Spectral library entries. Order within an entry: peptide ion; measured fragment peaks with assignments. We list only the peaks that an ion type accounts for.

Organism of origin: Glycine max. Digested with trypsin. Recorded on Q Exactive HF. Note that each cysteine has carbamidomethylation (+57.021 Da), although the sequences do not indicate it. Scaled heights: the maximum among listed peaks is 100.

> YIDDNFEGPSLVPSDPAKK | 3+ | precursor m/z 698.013
147.1127=17 y1|249.1597=47 a2
275.2084=7 y2|277.1546=9 b2
297.1924=18 internal PAK|300.1182=11 internal PSD
345.1045=11 internal DDN|371.7072=13 y7^2+
443.2972=66 y4|492.1736=5 internal DDNF
596.3038=14 internal PSDPAK|645.3581=10 y6
724.4017=7 y7-18|742.4091=100 y7
841.4835=14 y8|897.3713=6 b7
1120.4579=6 b10-18|1195.6686=10 y12
Match confidence: near certain

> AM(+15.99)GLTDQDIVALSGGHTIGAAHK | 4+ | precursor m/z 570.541
219.0793=26 b2|266.1612=20 y2-18
272.1605=11 internal GLT|276.1003=28 b3
284.1712=44 y2|284.1977=13 internal IVA
339.1414=12 internal SGGH|355.2091=20 y3
359.1209=12 internal DQD|361.1903=31 a4
389.1853=31 b4|460.1675=21 internal TDQD
472.2227=13 b5-18|483.2675=45 y5
490.2333=22 b5|509.2658=17 y11-18^2+
518.2689=36 y11^2+|574.8099=24 y12^2+
596.3513=31 y6|605.2608=22 b6
610.3298=35 y13^2+|659.8638=17 y14^2+
697.3983=46 y7|830.3406=12 b8-18
848.3431=100 b8|891.4782=13 y9
948.4944=26 y10|961.4307=18 b9
1017.5289=12 y11-18|1035.5326=60 y11
Match confidence: near certain